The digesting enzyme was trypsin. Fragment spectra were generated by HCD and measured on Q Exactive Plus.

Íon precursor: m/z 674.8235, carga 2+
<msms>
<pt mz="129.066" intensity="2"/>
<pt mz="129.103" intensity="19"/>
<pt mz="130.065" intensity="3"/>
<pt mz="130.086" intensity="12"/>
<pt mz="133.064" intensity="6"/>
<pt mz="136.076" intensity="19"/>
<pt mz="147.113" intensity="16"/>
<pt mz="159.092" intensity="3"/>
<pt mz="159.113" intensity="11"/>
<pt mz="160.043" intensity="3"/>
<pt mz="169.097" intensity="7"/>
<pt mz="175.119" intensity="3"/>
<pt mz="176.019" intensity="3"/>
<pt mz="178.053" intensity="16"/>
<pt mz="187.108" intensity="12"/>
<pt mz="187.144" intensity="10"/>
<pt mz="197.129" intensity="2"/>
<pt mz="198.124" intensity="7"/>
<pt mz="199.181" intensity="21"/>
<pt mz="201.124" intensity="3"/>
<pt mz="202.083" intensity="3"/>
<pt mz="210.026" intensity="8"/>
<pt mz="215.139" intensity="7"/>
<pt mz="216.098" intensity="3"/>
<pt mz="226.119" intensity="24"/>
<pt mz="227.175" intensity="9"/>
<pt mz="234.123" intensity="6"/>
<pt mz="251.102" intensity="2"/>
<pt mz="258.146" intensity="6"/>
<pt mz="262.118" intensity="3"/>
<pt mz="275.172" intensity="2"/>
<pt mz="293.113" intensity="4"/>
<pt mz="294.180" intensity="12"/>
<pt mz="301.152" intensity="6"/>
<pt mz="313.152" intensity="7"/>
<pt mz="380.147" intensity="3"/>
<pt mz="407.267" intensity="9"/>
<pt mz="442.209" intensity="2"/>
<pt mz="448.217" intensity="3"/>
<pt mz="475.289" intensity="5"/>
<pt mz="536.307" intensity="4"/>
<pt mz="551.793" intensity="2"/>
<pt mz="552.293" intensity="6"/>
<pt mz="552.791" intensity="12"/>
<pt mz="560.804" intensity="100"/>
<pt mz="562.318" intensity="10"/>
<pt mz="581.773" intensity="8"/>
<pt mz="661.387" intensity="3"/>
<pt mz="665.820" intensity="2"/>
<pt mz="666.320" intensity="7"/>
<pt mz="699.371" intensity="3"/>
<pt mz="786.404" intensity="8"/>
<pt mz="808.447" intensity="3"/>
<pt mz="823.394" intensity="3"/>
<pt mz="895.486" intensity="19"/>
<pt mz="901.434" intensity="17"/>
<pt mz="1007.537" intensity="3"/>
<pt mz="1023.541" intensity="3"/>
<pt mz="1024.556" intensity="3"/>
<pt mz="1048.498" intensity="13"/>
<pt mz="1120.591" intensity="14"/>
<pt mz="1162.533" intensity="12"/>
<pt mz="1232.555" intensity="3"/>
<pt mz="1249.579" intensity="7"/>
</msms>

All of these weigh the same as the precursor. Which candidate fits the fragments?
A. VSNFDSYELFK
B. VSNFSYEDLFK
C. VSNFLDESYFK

Option A, VSNFDSYELFK.

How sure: 0.99
Fragment assignments: 147.113 -> y1, 294.180 -> y2, 407.267 -> y3, 536.307 -> y4, 699.371 -> y5, 786.404 -> y6, 901.434 -> y7, 1048.498 -> y8, 1162.533 -> y9, 581.773 -> y9++, 1249.579 -> y10, 187.108 -> b2, 301.152 -> b3, 448.217 -> b4, 129.103 -> y1-H2O, 130.086 -> y1-NH3, 442.209 -> y7-H2O++, 1232.555 -> y10-NH3, 169.097 -> b2-H2O, 159.113 -> a2, 665.820 -> p-H2O++, 666.320 -> p-NH3++, 380.147 -> int(SYE), 136.076 -> immonium Y